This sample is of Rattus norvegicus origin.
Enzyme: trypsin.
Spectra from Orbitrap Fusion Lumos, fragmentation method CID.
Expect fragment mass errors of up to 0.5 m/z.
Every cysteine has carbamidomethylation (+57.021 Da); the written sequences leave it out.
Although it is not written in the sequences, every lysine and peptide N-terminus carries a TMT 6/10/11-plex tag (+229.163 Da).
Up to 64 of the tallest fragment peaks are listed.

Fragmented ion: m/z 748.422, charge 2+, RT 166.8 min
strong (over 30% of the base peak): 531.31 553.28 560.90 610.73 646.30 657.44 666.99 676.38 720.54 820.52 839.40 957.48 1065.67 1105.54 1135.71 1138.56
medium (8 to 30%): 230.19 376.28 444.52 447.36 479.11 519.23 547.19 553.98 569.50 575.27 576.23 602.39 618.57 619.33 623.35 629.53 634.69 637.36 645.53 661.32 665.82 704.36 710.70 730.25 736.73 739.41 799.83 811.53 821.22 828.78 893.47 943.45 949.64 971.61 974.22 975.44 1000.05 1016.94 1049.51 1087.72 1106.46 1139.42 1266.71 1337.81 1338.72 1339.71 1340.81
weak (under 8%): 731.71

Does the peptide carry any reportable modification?
No.

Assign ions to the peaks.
[(376.28, "y1"), (447.36, "y2"), (657.44, "y4"), (820.52, "y5"), (949.64, "y6"), (1135.71, "y7"), (547.19, "b2"), (676.38, "b3"), (839.40, "b4"), (1049.51, "b6"), (519.23, "a2"), (739.41, "precursor-H2O 2+")]

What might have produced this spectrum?
1. MWEYPIAK (almost certain)